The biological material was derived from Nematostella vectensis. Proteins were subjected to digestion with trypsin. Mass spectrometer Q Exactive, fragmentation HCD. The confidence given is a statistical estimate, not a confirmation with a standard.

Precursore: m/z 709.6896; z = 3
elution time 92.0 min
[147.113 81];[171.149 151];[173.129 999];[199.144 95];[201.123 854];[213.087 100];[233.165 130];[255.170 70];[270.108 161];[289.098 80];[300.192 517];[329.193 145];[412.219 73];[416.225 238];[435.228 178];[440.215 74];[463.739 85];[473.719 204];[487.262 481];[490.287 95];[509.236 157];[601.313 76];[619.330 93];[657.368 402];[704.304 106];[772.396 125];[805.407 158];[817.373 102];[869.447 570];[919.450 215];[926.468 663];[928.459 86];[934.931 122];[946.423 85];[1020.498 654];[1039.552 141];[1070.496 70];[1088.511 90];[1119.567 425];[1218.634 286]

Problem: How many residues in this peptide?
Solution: It contains 21 residues.

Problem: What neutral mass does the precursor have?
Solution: Evaluating 3 × (m/z − 1.00728) gives 2126.047 Da.

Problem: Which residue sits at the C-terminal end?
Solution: The residue is arginine (R).

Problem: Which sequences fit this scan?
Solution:
1. TVC(cam)QSQLEAALGPDGIASPGR (prob. 99%)

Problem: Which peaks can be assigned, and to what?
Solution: 173.129 a2, 201.123 b2, 213.087 internal PD, 270.108 internal GPD, 289.098 internal C(cam)Q, 329.193 y3, 416.225 y4, 435.228 y9^2+, 463.739 y10^2+, 487.262 y5, 657.368 y7, 704.304 b6, 772.396 y8, 869.447 y9, 926.468 y10, 946.423 b8, 1039.552 y11, 1070.496 b10-H2O, 1088.511 b10

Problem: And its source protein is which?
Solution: Thyroglobulin type-1 domain-containing protein (NEMVEDRAFT_v1g113598, A7SCV6), residues 55 to 75.